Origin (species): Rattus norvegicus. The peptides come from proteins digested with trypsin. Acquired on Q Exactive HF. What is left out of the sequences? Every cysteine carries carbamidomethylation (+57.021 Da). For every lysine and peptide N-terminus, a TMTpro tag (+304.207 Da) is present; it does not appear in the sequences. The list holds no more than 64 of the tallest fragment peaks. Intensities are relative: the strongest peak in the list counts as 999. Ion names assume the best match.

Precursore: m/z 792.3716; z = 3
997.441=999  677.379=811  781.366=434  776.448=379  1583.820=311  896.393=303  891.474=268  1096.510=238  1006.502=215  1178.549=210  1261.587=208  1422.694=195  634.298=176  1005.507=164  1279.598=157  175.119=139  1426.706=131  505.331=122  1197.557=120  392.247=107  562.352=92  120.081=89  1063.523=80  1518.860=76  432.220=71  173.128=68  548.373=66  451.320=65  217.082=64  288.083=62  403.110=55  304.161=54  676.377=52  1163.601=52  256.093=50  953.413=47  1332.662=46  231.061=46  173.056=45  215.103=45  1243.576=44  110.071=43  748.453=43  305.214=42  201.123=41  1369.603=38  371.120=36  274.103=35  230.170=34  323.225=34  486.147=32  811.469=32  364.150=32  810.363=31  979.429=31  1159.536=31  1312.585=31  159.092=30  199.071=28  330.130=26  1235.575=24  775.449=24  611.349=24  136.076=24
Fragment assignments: 120.08 immonium F, 173.06 internal-GD, 173.13 internal-TV-CO, 175.12 y1, 199.07 internal-DT-H2O, 201.12 internal-TV, 215.10 internal-DV, 217.08 internal-DT, 231.06 internal-DD, 256.09 internal-GDT-H2O, 274.10 internal-GDT, 288.08 internal-DDG, 304.16 y2, 305.21 intact tag, 330.13 internal-DVD, 364.15 internal-TDF, 392.25 b1, 403.11 internal-DDGD, 432.22 y3, 505.33 b2, 562.35 b3, 634.30 y5, 677.38 b4, 748.45 a5, 776.45 b5, 781.37 y6, 891.47 b6, 896.39 y7, 979.43 y8-H2O, 997.44 y8, 1006.50 b7, 1063.52 b8, 1096.51 y9, 1178.55 b9, 1197.56 y10, 1261.59 b10-H2O, 1279.60 b10, 1312.59 y11, 1369.60 y12
Call: SLGDVDDGDTVTDFMAQER, 99%
Chemical formula: C92[13C]7H156N24[15N]2O39S | Calculated monoisotopic mass: 2374.0919 Da | Share of listed intensity explained: 79%